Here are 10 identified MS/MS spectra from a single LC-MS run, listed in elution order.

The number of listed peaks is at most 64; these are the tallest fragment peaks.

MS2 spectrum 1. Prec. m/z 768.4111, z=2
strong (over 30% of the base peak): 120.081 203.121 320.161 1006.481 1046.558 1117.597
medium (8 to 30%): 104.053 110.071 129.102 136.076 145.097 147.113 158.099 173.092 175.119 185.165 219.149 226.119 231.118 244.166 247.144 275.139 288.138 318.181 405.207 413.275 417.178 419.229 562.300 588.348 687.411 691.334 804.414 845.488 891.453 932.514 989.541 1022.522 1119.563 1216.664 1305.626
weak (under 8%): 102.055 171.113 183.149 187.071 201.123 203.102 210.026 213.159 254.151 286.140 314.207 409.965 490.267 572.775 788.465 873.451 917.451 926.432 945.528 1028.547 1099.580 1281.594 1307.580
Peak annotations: 120.081 immonium F, 145.097 a2, 171.113 internal VA, 173.092 b2, 175.119 y1, 185.165 internal IV-CO, 201.123 internal TV, 213.159 internal IV, 219.149 internal FV-CO, 247.144 internal FV, 318.181 internal AFV, 320.161 b3, 419.229 b4, 490.267 b5, 588.348 y6, 687.411 y7, 691.334 b8, 788.465 y8, 845.488 y9, 932.514 y10, 989.541 y11, 1028.547 y12-H2O, 1046.558 y12, 1099.580 y13-H2O, 1117.597 y13, 1216.664 y14
Candidates:
  TAFVAGGSGTVGSGIVR [near certain, 99%]

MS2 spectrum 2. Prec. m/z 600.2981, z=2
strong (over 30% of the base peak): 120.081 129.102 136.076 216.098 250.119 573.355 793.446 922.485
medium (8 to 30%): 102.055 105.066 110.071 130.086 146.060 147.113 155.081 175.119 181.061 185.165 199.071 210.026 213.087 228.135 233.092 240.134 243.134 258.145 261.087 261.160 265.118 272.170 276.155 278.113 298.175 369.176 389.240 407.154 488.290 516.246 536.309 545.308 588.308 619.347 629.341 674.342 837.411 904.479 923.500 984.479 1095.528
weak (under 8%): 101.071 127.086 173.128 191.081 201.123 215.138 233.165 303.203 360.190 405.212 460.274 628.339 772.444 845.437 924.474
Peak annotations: 102.055 immonium E, 120.081 immonium F, 129.102 y1-H2O, 130.086 y1-NH3, 136.076 immonium Y, 147.113 y1, 173.128 internal SI-CO, 201.123 internal SI, 215.138 internal LE-CO, 233.165 internal IF-CO, 243.134 internal LE, 250.119 a2, 258.145 y2-H2O, 261.087 b2-NH3, 261.160 internal IF, 276.155 y2, 278.113 b2, 389.240 y3, 405.212 internal GSIF, 407.154 b3, 536.309 y4, 793.446 y7, 904.479 y8-H2O, 922.485 y8
Candidates:
  NYEGSIFLEK [near certain, 99%]

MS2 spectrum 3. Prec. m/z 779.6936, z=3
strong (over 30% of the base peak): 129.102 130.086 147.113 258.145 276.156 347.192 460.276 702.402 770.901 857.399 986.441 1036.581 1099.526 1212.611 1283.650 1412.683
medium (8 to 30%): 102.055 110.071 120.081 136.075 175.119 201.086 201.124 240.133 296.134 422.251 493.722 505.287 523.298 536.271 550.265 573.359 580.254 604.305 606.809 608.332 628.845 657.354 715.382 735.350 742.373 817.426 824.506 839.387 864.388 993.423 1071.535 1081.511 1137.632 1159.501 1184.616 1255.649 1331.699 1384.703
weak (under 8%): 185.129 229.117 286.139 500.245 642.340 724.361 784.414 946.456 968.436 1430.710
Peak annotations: 102.055 immonium E, 175.119 y1, 500.245 y4-NH3, 550.265 b11-NH3^2, 604.305 y5, 735.350 y6, 784.414 b8, 864.388 y7, 993.423 y8, 1099.526 b11-NH3
Candidates:
  KLEGDIGAM(ox)QGDLEEMSNEVR [very likely, 90%]
Another precursor seems to contribute: EVDRLEDELLAEK, charge 2, m/z 779.90; its peaks: 147.113 y1, 229.117 b2, 276.156 y2, 347.192 y3, 460.276 y4, 573.359 y5, 702.402 y6, 742.373 b6, 817.426 y7, 857.399 b7, 986.441 b8, 1212.611 b10, 1283.650 b11, 1412.683 b12

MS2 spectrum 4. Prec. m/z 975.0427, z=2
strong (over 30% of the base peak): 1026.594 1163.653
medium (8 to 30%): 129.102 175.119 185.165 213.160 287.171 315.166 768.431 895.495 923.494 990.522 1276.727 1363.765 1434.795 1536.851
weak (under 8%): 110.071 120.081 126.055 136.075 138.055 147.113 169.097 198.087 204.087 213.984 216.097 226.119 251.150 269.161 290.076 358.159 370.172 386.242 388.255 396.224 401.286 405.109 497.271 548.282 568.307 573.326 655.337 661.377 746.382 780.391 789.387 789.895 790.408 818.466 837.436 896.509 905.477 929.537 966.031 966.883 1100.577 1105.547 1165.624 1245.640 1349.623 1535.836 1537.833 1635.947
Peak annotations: 110.071 immonium H, 175.119 y1, 198.087 b3-H2O, 216.097 b3, 226.119 internal PGA, 251.150 internal LH, 287.171 a4, 315.166 b4, 396.224 b5-H2O, 401.286 y3, 497.271 b6-H2O, 568.307 b7-H2O, 573.326 y11-H2O^2, 655.337 b8-H2O, 768.431 y15^2, 895.495 a10, 905.477 b10-H2O, 923.494 b10, 929.537 y9, 966.031 precursor-H2O^2, 1026.594 y10, 1163.653 y11, 1276.727 y12, 1363.765 y13, 1434.795 y14, 1535.836 y15, 1536.851 y15 iso1
Candidates:
  GTGVVTASLHPGAVATELLR [near certain, 99%]
Another precursor seems to contribute: IVVC(cam)EDEDTVEIC(cam)GALK, charge 2, m/z 975.46; its peaks: 147.113 y1, 213.160 b2, 388.255 y4, 548.282 y5, 790.408 y7, 990.522 y9, 1105.547 y10, 1349.623 y12

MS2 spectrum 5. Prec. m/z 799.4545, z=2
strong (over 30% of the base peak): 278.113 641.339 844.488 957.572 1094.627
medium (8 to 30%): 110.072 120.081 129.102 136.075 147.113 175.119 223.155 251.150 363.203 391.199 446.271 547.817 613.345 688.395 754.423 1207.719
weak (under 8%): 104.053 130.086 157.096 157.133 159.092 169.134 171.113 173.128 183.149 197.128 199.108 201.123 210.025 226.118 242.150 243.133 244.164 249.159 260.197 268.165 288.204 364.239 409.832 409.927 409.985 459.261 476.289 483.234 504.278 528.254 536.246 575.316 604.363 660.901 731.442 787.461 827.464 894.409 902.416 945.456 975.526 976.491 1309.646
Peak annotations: 110.072 immonium H, 129.102 internal GV-CO, 136.075 immonium Y, 157.096 internal GV, 171.113 internal IG, 175.119 y1, 223.155 internal LH-CO, 243.133 internal IE, 251.150 internal LH, 278.113 b3, 288.204 y2, 363.203 a4, 391.199 b4, 446.271 y4, 476.289 a5, 504.278 b5, 547.817 y10^2, 575.316 y5, 604.363 y11^2, 613.345 a6, 641.339 b6, 660.901 y12^2, 688.395 y6, 754.423 b7, 787.461 y7, 827.464 y8-NH3, 844.488 y8, 957.572 y9, 1094.627 y10, 1207.719 y11
Candidates:
  GGYILHIGVIEGTLR [near certain, 99%]

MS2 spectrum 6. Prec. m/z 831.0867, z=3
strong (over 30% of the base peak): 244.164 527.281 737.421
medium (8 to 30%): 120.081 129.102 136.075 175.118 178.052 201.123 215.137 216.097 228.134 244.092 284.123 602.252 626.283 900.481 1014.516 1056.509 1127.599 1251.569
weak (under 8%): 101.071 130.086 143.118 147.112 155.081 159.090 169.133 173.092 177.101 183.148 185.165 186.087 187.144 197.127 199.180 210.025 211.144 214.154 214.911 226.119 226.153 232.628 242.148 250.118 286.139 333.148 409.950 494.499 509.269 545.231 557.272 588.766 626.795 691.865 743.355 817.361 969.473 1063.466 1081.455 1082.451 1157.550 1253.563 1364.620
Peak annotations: 101.071 immonium Q, 129.102 y1-H2O, 130.086 y1-NH3, 136.075 immonium Y, 147.112 y1, 155.081 internal PG, 183.148 internal PI-CO, 186.087 internal GQ, 187.144 internal TL-CO, 197.127 internal TL-H2O, 211.144 internal PI, 215.137 internal TL, 216.097 a2, 226.153 y2-H2O, 228.134 internal IN, 244.092 b2, 244.164 y2, 284.123 internal PGE, 509.269 y5-H2O, 527.281 y5, 557.272 b5, 588.766 b10-H2O^2, 626.283 b11^2, 737.421 y7, 817.361 b7, 900.481 y8, 1014.516 y9, 1063.466 b9-H2O, 1081.455 b9, 1082.451 b9 iso1, 1127.599 y10, 1251.569 b11
Candidates:
  NEGQKEMYTLGIINYPIPGEPK [near certain, 99%]

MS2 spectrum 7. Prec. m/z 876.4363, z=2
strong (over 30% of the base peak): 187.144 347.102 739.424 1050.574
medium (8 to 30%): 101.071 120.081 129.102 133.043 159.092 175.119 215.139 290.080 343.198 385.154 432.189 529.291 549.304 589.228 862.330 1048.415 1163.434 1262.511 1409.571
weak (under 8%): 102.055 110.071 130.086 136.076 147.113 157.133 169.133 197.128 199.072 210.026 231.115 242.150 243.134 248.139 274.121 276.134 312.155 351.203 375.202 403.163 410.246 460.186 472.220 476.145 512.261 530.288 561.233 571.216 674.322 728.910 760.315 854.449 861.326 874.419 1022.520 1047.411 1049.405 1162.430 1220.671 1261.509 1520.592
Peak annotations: 102.055 a1, 133.043 immonium C(cam), 159.092 immonium W, 169.133 internal PV-CO, 175.119 y1, 197.128 internal PV, 215.139 a2, 243.134 b2, 274.121 internal IC(cam), 290.080 internal C(cam)E, 312.155 internal PVD, 347.102 internal C(cam)EG, 385.154 b3-H2O, 403.163 b3, 460.186 internal IC(cam)EG, 512.261 y4-NH3, 529.291 y4, 561.233 a5, 571.216 b5-H2O, 589.228 b5, 739.424 y6, 854.449 y7, 1050.574 y9, 1220.671 y11
Candidates:
  EIC(cam)EGIPVDPLPAWR [very likely, 90%]

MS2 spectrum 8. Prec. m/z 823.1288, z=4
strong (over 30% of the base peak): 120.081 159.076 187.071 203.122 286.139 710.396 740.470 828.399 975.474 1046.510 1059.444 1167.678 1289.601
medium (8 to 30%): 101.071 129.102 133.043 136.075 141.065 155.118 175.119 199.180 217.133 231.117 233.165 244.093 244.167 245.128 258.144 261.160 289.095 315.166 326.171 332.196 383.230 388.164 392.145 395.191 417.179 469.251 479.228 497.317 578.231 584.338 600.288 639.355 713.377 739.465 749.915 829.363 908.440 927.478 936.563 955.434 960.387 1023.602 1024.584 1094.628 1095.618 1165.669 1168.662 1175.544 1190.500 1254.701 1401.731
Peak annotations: 101.071 immonium Q, 120.081 immonium F, 129.102 y1-H2O, 159.076 a2, 187.071 b2, 258.144 a3, 286.139 b3, 315.166 y3-NH3, 332.196 y3, 392.145 internal DEF, 417.179 b4, 469.251 y4, 479.228 y8-H2O^2, 600.288 y5, 713.377 y6, 828.399 y7, 975.474 y8, 1046.510 y9, 1175.544 y10, 1289.601 y11
Candidates:
  GEVMVDEFVSHNM(ox)PLGEINEAFDLMHQGK [very likely, 85%]

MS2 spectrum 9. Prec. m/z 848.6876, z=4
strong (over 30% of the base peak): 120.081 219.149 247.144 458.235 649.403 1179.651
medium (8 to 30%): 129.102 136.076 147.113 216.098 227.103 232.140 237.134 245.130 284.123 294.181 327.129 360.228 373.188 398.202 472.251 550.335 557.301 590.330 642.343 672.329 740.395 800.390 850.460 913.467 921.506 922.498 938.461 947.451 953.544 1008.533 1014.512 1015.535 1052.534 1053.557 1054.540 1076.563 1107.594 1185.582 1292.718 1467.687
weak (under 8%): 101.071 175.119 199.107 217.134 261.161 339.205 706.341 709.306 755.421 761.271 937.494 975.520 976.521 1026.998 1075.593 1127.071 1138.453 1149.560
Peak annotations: 101.071 immonium Q, 136.076 immonium Y, 175.119 y1, 227.103 b2-NH3, 232.140 y2, 284.123 internal PEG, 458.235 y4, 557.301 y5, 642.343 b6, 672.329 y6, 755.421 b7, 800.390 y7, 913.467 y8, 976.521 b19-H2O^2, 1014.512 y9, 1076.563 b10, 1149.560 y21-H2O^2
Candidates:
  DKDIAVLAYSPLQQGLLSGNYMTLQDVPEGR [very likely, 90%]

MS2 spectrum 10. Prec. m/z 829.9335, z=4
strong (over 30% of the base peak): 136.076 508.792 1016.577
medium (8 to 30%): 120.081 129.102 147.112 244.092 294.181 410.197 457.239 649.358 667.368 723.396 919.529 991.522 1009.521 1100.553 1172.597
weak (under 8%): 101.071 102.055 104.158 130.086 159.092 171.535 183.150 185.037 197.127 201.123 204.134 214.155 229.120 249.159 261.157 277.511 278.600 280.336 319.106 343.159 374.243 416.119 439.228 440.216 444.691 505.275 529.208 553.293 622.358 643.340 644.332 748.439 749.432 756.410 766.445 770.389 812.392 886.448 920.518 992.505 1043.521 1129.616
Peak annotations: 101.071 a1, 102.055 immonium E, 120.081 immonium F, 129.102 y1-H2O, 130.086 y1-NH3, 136.076 immonium Y, 147.112 y1, 197.127 internal PV, 201.123 internal VT, 204.134 y2, 214.155 a2, 229.120 internal ID, 244.092 internal DQ, 261.157 y3, 294.181 internal PPV, 319.106 internal C(cam)GT, 343.159 internal VGGE, 374.243 y4, 439.228 b5-H2O, 440.216 b5-NH3, 457.239 b5, 508.792 y10^2, 622.358 y6, 643.340 internal PPVTFT, 649.358 b7-H2O, 667.368 b7, 723.396 y7, 748.439 b8-H2O, 749.432 b8-NH3, 766.445 b8, 919.529 y9, 991.522 b11-H2O, 992.505 b11-NH3, 1009.521 b11, 1016.577 y10, 1172.597 b12
Candidates:
  QIGGTPIVGGEYIIDC(cam)GTIDQLPPVTFTLGGK [very likely, 90%]

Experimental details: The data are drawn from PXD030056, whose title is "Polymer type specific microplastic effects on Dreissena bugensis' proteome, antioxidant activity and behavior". Taxonomy: Dreissena rostriformis bugensis. Experimental condition: material: digestive gland. Digested with trypsin. Which instrument? Q Exactive HF-X.